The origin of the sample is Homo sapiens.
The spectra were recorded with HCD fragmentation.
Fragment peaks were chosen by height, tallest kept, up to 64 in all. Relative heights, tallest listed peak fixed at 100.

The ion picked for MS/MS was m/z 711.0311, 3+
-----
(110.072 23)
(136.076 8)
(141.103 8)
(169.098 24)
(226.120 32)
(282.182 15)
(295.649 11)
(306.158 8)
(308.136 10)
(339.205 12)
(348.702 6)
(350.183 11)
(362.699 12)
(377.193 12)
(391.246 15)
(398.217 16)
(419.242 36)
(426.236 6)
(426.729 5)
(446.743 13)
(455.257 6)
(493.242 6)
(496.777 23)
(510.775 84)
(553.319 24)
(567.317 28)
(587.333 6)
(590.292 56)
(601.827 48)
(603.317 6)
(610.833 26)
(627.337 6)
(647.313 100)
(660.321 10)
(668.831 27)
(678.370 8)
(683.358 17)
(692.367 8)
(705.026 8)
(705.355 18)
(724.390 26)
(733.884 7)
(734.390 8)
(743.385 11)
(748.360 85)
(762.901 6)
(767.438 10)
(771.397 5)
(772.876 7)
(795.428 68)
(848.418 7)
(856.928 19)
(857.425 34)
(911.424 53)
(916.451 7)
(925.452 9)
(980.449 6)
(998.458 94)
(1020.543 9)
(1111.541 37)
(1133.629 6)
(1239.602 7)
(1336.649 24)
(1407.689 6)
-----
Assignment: PALHPAHAPQISYTGPSSSGR
P(correct): 0.99
Close rivals: none found
Modified residues: none
Formula: C93H143N29O29
Precursor error: +5.1 ppm
Intensity explained: 91%
Source protein: Cytoplasmic protein NCK2 (NCK2, O43639)
Location: 259-279
Organism: Homo sapiens
Observed mass: 2130.071 Da
Peak labels:
- imm. H, 110.072
- imm. Y, 136.076
- a2, 141.103
- b2, 169.098
- int. PQ, 226.120
- b3, 282.182
- y6++, 295.649
- int. HPA, 306.158
- int. PQI, 339.205
- b7++, 362.699
- int. PAHA, 377.193
- a4, 391.246
- b8++, 398.217
- b4, 419.242
- int. PQIS, 426.236
- b9++, 446.743
- y5, 493.242
- b10++, 510.775
- b11++, 567.317
- b6, 587.333
- y6, 590.292
- b12-H2O++, 601.827
- b12++, 610.833
- y7, 647.313
- y13-NH3++, 660.321
- y13++, 668.831
- b13-H2O++, 683.358
- b13++, 692.367
- p-H2O+++, 705.026
- p-NH3+++, 705.355
- b7, 724.390
- b14-H2O++, 733.884
- b14-H2O++ iso1, 734.390
- y8, 748.360
- a8, 767.438
- b15++, 771.397
- y15++, 772.876
- b8, 795.428
- y17-NH3++, 848.418
- y17++, 856.928
- y17++ iso1, 857.425
- y9, 911.424
- y18-H2O++, 916.451
- y18++, 925.452
- y10-H2O, 980.449
- y10, 998.458
- b10, 1020.543
- y11, 1111.541
- b11, 1133.629
- y12, 1239.602
- y13, 1336.649
- y14, 1407.689